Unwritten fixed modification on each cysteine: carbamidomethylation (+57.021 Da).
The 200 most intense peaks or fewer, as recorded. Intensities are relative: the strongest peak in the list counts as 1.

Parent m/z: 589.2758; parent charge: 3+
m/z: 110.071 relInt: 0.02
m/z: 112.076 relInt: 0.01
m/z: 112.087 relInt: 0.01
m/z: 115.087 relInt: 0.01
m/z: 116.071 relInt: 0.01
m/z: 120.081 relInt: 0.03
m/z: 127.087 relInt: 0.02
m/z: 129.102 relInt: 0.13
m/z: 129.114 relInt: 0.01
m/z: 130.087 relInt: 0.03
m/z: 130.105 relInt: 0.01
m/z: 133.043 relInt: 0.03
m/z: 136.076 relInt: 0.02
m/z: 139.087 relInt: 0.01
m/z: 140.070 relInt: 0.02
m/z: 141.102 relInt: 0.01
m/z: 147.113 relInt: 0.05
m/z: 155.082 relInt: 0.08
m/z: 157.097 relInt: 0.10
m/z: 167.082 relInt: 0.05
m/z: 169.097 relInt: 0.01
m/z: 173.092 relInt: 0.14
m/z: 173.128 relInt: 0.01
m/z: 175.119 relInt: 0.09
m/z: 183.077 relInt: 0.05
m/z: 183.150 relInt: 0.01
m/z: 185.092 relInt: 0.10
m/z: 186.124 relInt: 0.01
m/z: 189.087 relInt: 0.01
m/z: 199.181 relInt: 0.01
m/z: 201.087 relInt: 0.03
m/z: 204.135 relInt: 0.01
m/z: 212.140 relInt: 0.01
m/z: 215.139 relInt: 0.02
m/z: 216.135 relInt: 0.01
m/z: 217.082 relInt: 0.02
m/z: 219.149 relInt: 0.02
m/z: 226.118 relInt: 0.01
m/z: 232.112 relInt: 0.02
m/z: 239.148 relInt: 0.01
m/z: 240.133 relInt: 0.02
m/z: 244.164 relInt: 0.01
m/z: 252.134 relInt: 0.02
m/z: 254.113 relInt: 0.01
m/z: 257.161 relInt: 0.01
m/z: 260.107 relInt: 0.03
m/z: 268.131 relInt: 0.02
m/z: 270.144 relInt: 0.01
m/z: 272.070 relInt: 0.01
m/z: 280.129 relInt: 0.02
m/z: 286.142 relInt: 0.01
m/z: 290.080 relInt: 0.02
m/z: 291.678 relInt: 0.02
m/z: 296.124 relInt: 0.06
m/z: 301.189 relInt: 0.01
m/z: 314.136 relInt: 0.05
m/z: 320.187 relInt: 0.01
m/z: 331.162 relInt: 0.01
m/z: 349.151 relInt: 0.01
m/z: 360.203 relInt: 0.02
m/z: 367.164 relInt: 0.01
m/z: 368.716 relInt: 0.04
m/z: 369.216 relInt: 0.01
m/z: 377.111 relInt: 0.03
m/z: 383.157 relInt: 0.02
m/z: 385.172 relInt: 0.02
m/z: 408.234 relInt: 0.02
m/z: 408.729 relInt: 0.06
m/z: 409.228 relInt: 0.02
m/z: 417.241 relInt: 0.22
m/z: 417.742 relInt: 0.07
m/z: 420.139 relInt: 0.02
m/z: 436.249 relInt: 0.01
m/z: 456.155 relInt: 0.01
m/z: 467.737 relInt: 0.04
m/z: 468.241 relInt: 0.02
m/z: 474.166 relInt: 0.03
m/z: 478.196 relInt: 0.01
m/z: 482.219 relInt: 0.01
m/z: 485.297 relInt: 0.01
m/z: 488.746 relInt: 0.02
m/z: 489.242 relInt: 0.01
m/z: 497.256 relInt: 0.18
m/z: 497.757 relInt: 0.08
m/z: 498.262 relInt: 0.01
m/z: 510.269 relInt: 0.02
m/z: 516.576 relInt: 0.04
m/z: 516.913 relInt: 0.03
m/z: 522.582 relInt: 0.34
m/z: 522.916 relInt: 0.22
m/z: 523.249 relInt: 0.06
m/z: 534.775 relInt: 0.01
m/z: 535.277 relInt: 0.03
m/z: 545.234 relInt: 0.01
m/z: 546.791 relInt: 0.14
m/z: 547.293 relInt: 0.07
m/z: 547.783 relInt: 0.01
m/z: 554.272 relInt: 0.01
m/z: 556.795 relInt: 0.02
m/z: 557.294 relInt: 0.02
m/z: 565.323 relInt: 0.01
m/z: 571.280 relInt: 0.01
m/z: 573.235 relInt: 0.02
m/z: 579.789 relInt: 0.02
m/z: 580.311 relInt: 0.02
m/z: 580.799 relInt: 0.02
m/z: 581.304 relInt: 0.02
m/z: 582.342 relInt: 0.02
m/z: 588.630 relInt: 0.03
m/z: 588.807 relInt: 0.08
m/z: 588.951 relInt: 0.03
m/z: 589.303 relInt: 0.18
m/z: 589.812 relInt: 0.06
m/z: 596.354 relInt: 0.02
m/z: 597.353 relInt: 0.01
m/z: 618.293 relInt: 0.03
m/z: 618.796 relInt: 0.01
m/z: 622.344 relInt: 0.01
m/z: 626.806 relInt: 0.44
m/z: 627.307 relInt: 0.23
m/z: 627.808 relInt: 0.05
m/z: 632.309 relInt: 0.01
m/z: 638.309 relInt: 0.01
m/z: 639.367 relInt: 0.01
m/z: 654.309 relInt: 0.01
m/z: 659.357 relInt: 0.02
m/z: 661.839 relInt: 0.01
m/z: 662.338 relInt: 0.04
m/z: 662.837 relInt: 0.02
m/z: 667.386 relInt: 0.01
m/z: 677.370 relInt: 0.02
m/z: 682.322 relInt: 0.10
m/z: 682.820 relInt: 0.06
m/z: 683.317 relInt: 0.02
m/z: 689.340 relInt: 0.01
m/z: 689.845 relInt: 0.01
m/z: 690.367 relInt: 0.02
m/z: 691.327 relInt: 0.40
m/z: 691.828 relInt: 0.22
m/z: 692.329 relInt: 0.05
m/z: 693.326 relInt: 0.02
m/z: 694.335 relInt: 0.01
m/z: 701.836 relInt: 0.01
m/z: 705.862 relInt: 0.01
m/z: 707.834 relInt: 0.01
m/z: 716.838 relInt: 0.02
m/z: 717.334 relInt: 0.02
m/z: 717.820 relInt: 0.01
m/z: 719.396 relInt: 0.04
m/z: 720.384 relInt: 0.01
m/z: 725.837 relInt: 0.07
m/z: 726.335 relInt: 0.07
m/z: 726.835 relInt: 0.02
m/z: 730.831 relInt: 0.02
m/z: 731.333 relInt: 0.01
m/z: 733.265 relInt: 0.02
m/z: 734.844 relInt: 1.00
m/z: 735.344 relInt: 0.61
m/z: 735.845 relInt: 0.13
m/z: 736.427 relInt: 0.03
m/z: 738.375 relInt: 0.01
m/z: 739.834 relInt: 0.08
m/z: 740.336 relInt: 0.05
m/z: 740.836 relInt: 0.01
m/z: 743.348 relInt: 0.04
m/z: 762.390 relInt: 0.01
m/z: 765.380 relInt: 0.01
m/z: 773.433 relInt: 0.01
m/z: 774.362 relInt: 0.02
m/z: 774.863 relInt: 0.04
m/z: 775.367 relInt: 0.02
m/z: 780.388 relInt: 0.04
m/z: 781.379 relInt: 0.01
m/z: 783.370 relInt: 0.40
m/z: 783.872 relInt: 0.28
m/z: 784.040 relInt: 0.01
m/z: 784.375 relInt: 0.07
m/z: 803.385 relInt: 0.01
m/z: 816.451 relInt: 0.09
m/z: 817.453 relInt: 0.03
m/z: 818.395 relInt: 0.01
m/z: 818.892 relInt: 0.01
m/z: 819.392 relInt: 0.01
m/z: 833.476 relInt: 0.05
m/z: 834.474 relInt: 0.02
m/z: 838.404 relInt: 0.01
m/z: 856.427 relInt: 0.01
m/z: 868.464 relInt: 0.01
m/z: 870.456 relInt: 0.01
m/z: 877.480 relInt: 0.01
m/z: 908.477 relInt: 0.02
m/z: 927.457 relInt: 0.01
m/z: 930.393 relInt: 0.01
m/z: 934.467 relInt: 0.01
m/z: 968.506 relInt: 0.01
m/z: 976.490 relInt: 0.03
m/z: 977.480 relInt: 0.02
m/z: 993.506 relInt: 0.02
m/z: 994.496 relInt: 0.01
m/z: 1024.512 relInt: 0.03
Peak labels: 112.087 is R-NH3 immonium; 127.087 is int(PG-CO); 129.114 is R immonium; 133.043 is C(cam) immonium; 141.102 is int(AP-CO); 155.082 is int(PG); 157.097 is int(PS-CO); 167.082 is int(PS-H2O); 169.097 is int(AP); 173.092 is a2+; 175.119 is y1+; 183.077 is b2-H2O+; 185.092 is int(PS); 189.087 is int(SE-CO); 201.087 is b2+; 217.082 is int(SE); 232.112 is int(CV-CO); 252.134 is int(PPG); 260.107 is int(CV); 270.144 is a3+; 272.070 is int(EC-H2O); 280.129 is b3-H2O+; 290.080 is int(EC); 291.678 is y5++; 296.124 is int(PSE-H2O); 314.136 is int(PSE); 320.187 is y6++; 360.203 is y7-NH3++; 367.164 is b4-H2O+; 368.716 is y7++; 369.216 is y7++ M+1; 377.111 is int(SEC); 385.172 is b4+; 408.234 is int(PPGR); 408.729 is y8-NH3++; 409.228 is y8-NH3++ M+1; 417.241 is y8++; 417.742 is y8++ M+1; 420.139 is int(CVC); 474.166 is int(PSEC); 485.297 is y4+; 488.746 is y9-NH3++; 497.256 is y9++; 497.757 is y9++ M+1; 498.262 is y9++ M+2; 522.582 is y14+++; 522.916 is y14+++ M+1; 523.249 is y14+++ M+2; 546.791 is y10++; 547.293 is y10++ M+1; 565.323 is y5-NH3+; 573.235 is int(PSECV); 582.342 is y5+; 618.293 is y11-NH3++; 618.796 is y11-NH3++ M+1; 622.344 is y6-NH3+; 626.806 is y11++; 627.307 is y11++ M+1; 627.808 is y11++ M+2; 639.367 is y6+; 682.322 is y12-H2O++; 682.820 is y12-H2O++ M+1; 683.317 is y12-H2O++ M+2; 691.327 is y12++; 691.828 is y12++ M+1; 692.329 is y12++ M+2; 719.396 is y7-NH3+; 725.837 is y13-H2O++; 726.335 is y13-H2O++ M+1; 726.835 is y13-H2O++ M+2; 733.265 is int(PSECVC); 734.844 is y13++; 735.344 is y13++ M+1; 735.845 is y13++ M+2; 736.427 is y7+; 774.362 is y14-H2O++; 774.863 is y14-NH3++; 775.367 is y14-NH3++ M+1; 783.370 is y14++; 783.872 is y14++ M+1; 784.375 is y14++ M+2; 816.451 is y8-NH3+; 817.453 is y8-NH3+ M+1; 818.892 is y15++; 819.392 is y15++ M+1; 833.476 is y8+; 834.474 is y8+ M+1; 993.506 is y9+
Suggested sequence: EAPSECVCPPGPPGRR
Probability: 99%
Mods: only the fixed ones; Precursor mass error: +1.1 ppm; Measured neutral mass: 1764.806 Da; Stretches of unproven order: P13-R15

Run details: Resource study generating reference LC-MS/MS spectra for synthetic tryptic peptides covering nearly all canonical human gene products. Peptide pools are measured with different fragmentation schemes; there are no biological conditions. Experimental condition: run type: standard. The spectra were recorded with HCD fragmentation. Source: synthetic peptides.